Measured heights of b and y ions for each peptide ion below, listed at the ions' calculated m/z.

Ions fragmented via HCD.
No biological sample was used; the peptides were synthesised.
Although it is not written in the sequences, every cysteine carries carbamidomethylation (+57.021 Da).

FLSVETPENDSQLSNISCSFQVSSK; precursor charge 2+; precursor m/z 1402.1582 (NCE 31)
[147.113]=127 [y1]
[234.145]=137 [y2]
[261.160]=261 [b2]
[321.177]=999 [y3]
[348.192]=260 [b3]
[420.245]=429 [y4]
[447.260]=94 [b4]
[548.304]=278 [y5]
[576.303]=62 [b5]
[677.350]=177 [b6]
[695.372]=209 [y6]
[774.403]=13 [b7]
[782.404]=192 [y7]
[942.435]=242 [y8]
[1017.489]=26 [b9]
[1029.467]=619 [y9]
[1063.987]=418 [y19^2+]
[1114.510]=295 [y20^2+]
[1132.516]=38 [b10]
[1142.551]=202 [y10]
[1179.032]=35 [y21^2+]
[1219.548]=39 [b11]
[1256.594]=184 [y11]
[1343.626]=439 [y12]
[1347.606]=11 [b12]
[1456.710]=145 [y13]
[1460.690]=52 [b13]
[1584.769]=43 [y14]
[1671.801]=93 [y15]
[1786.828]=35 [y16]
[1900.870]=32 [y17]

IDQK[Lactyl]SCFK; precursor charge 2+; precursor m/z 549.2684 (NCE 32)
[147.113]=999 [y1]
[229.118]=402 [b2]
[294.181]=131 [y2]
[322.666]=19 [b5^2+]
[357.177]=78 [b3]
[557.293]=128 [b4]
[804.356]=7 [b6]

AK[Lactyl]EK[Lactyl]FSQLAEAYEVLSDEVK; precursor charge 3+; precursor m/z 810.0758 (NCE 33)
[147.113]=999 [y1]
[246.181]=281 [y2]
[272.160]=723 [b2]
[538.785]=388 [b8^2+]
[577.283]=839 [y5]
[601.319]=441 [b4]
[690.367]=881 [y6]
[748.388]=601 [b5]
[789.435]=859 [y7]
[918.478]=524 [y8]
[963.478]=517 [b7]
[1076.562]=498 [b8]
[1081.541]=582 [y9]
[1152.578]=407 [y10]
[1281.621]=362 [y11]

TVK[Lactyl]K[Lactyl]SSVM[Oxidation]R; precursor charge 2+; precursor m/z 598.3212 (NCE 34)
[175.119]=213 [y1]
[201.123]=246 [b2]
[322.154]=74 [y2]
[398.205]=21 [y6^2+]
[401.239]=509 [b3]
[421.223]=51 [y3]
[498.263]=609 [y7^2+]
[508.255]=181 [y4]
[547.797]=44 [y8^2+]
[595.287]=999 [y5]
[601.356]=27 [b4]
[795.403]=709 [y6]
[995.519]=850 [y7]
[1094.587]=21 [y8]

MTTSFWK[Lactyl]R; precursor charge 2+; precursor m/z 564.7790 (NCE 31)
[175.119]=642 [y1]
[233.095]=386 [b2]
[354.695]=70 [y4^2+]
[375.235]=130 [y2]
[398.211]=51 [y5^2+]
[448.735]=51 [y6^2+]
[499.259]=31 [y7^2+]
[561.314]=593 [y3]
[708.383]=397 [y4]
[754.323]=30 [b6]
[795.415]=600 [y5]
[896.462]=999 [y6]
[997.510]=462 [y7]

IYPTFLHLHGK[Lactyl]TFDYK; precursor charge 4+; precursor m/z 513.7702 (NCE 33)
[147.113]=425 [y1]
[277.155]=167 [b2]
[310.176]=999 [y2]
[425.203]=85 [y3]
[534.261]=101 [y8^2+]
[560.291]=53 [y13^3+]
[572.271]=30 [y4]
[590.803]=36 [y9^2+]
[592.642]=147 [y14^3+]
[659.333]=241 [y10^2+]
[673.319]=102 [y5]
[715.875]=126 [y11^2+]
[789.409]=273 [y12^2+]
[839.933]=417 [y13^2+]
[873.435]=80 [y6]
[888.459]=77 [y14^2+]
[930.457]=250 [y7]
[1067.516]=347 [y8]
[1180.600]=160 [y9]
[1317.659]=51 [y10]

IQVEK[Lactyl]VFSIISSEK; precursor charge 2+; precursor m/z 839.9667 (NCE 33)
[147.113]=102 [y1]
[242.150]=999 [b2]
[276.155]=34 [y2]
[341.218]=189 [b3]
[363.187]=95 [y3]
[450.219]=372 [y4]
[470.261]=59 [b4]
[563.304]=306 [y5]
[605.340]=19 [y10^2+]
[670.377]=35 [b5]
[676.388]=97 [y6]
[763.420]=301 [y7]
[910.488]=678 [y8]
[1003.546]=21 [b8]
[1009.556]=510 [y9]
[1209.672]=277 [y10]
[1338.715]=399 [y11]
[1437.784]=474 [y12]

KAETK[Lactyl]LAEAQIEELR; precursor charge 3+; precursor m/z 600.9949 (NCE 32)
[175.119]=530 [y1]
[200.139]=43 [b2]
[209.126]=29 [y3^2+]
[273.648]=2 [y4^2+]
[288.203]=349 [y2]
[315.676]=216 [b5^2+]
[329.182]=521 [b3]
[330.190]=219 [y5^2+]
[372.219]=289 [b6^2+]
[394.219]=21 [y6^2+]
[407.737]=213 [b7^2+]
[417.246]=300 [y3]
[429.738]=7 [y7^2+]
[472.258]=244 [b8^2+]
[507.777]=54 [b9^2+]
[529.777]=71 [y9^2+]
[546.288]=999 [y4]
[571.806]=23 [b10^2+]
[630.346]=452 [b5]
[659.372]=719 [y5]
[686.378]=66 [y11^2+]
[743.430]=547 [b6]
[787.431]=426 [y6]
[801.423]=6 [y13^2+]
[813.933]=6 [b14^2+]
[814.467]=344 [b7]
[836.941]=10 [y14^2+]
[858.468]=320 [y7]
[943.509]=615 [b8]
[987.511]=370 [y8]
[1014.547]=184 [b9]
[1058.548]=110 [y9]
[1142.605]=99 [b10]
[1171.632]=7 [y10]
[1255.689]=14 [b11]

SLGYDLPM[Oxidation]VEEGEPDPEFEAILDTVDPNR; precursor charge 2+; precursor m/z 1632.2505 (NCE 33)
[386.215]=999 [y3]
[701.358]=228 [y6]
[929.469]=207 [y8]
[1242.632]=105 [y11]
[1615.796]=307 [y14]
[1827.876]=185 [y16]